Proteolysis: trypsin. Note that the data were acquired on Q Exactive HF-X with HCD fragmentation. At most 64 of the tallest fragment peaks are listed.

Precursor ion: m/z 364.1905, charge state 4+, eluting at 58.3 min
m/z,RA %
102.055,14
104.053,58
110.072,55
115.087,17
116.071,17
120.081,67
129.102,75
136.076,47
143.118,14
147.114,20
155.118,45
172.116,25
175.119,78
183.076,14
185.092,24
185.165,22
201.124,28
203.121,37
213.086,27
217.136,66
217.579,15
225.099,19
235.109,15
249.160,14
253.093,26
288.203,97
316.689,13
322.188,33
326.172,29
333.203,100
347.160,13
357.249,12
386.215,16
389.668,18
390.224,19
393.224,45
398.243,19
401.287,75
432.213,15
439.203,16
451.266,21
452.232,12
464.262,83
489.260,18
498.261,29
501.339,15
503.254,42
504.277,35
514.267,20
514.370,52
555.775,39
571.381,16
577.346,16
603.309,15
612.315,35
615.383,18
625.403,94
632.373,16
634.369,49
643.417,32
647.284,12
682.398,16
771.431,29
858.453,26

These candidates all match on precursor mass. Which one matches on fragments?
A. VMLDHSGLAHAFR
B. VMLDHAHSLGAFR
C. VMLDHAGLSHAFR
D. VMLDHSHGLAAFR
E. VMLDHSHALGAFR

Choice D, VMLDHSHGLAAFR. Matched b and y ions by option: 10 for A, 8 for B, 8 for C, 14 for D and 11 for E.

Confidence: near certain, 99%
Matched peaks:
ion	m/z
y4	464.26
y1	175.12
immonium F	120.08
immonium M	104.05
immonium H	110.07
y6	634.37
y3	393.22
y10(2+)	555.78
a2	203.12
y11(2+)	612.32
y2	322.19
y9(2+)	498.26
y7	771.43
y8	858.45
y9-H2O(2+)	489.26
y5	577.35
y7(2+)	386.22
b8(2+)	439.20
y11-H2O(2+)	603.31
y12(3+)	452.23